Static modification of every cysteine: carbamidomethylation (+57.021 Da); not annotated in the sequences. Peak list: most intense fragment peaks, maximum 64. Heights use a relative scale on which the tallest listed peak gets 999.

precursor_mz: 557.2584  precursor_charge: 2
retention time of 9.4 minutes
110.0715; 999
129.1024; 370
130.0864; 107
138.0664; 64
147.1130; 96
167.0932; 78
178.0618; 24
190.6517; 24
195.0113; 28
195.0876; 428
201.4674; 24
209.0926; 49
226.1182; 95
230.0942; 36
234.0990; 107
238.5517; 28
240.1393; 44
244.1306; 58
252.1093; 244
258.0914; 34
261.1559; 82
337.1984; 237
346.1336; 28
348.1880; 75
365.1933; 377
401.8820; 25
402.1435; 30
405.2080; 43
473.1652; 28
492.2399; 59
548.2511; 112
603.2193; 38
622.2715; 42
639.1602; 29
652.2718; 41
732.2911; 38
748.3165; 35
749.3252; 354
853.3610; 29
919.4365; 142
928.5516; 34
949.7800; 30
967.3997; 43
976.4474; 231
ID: HGGLPCSGSNK, probability 99%
Modified residues: only the fixed ones
Precursor error: -0.9 ppm
Share of listed intensity explained: 90%
Bond coverage: 10 of 10
Neutral mass: 1112.502 Da
Ion assignments:
- 110.0715: imm H
- 129.1024: y1-H2O
- 130.0864: y1-NH3
- 147.1130: y1
- 167.0932: a2
- 195.0876: b2
- 230.0942: internal PC-CO
- 234.0990: b3-H2O
- 244.1306: y2-NH3
- 252.1093: b3
- 258.0914: internal PC
- 261.1559: y2
- 337.1984: a4
- 346.1336: internal SGSN
- 348.1880: y3
- 365.1933: b4
- 402.1435: internal PCSG
- 405.2080: y4
- 492.2399: y5
- 548.2511: prec-H2O²⁺
- 603.2193: internal PCSGSN
- 622.2715: b6
- 652.2718: y6
- 732.2911: y7-NH3
- 748.3165: b8-H2O
- 749.3252: y7
- 853.3610: b9
- 919.4365: y9
- 967.3997: b10
- 976.4474: y10

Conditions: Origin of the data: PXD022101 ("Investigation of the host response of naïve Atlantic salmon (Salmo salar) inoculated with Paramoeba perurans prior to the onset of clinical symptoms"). The sample comes from Salmo salar. Sample conditions: material: blood serum. The proteins were cleaved with trypsin. The spectra come from Q Exactive, and fragmentation was by HCD.